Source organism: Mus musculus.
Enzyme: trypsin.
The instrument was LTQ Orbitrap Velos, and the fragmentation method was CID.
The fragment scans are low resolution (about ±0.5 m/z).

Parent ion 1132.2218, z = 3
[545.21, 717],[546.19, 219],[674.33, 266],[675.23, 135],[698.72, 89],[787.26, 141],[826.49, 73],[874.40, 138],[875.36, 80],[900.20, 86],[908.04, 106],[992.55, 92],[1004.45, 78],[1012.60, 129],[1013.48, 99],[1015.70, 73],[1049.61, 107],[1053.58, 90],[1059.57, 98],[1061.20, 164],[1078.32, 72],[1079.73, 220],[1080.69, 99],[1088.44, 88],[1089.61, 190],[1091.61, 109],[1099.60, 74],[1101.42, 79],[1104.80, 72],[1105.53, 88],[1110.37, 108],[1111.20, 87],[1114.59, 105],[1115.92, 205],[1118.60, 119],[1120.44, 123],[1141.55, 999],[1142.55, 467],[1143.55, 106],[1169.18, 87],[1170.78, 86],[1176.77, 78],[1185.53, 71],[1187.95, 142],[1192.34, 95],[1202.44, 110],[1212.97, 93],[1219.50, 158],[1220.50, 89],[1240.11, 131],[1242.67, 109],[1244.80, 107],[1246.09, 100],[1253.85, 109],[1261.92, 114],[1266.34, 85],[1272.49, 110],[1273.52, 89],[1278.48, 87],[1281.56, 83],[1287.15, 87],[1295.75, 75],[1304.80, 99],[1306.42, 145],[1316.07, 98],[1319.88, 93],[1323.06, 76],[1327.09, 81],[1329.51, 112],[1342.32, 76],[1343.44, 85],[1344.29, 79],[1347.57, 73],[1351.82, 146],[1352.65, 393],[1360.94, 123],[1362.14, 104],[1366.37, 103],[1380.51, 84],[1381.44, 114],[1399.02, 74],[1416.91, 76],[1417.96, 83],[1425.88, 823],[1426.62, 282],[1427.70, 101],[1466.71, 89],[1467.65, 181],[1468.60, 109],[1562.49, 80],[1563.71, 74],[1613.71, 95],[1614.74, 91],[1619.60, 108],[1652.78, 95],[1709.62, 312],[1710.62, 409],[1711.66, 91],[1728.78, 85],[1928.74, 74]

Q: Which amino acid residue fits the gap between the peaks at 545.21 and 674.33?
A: Delta = 129.12; match: glutamate (E) (residue mass 129.04).

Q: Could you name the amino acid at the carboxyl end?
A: The residue is arginine (R).

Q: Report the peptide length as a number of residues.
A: 28 residues.

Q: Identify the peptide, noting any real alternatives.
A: (tmt)-IELLQDAEPLDFNAETFTDESLEPESGR (99%)

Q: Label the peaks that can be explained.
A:
- b8, 1141.55
- b23^2, 1425.88
- y5, 545.21
- b8 isotope, 1142.55
- b22-H2O^2, 1352.65
- y6, 674.33
- b17-H2O^2, 1079.73
- y5 isotope, 546.19
- y13, 1467.65
- y11, 1219.50
- b10, 1351.82
- y7, 787.26
- y8, 874.40
- y6 isotope, 675.23
- b7, 1012.60
- y10 or y20-H2O^2, 1118.60
- y13 isotope, 1468.60
- b7 isotope, 1013.48
- b21^2, 1304.80
- y21^2, 1192.34
- y11 isotope, 1220.50
- b11, 1466.71
- b17^2, 1088.44
- b14^2, 900.20
- y8 isotope, 875.36
- y10-NH3, 1101.42
- b23-H2O^2, 1416.91
- b21-H2O^2, 1295.75
- y17, 1928.74
- b5, 826.49

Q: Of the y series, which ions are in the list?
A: y5, y6, y7, y8, y11, y13, y17 and y21.

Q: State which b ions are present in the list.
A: b5, b7, b8, b10, b11, b14, b17, b21 and b23.

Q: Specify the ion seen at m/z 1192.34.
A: Ion y21^2 is the peak at m/z 1192.34: the last 21 residues (EPLDFNAETFTDESLEPESGR), charge 2+.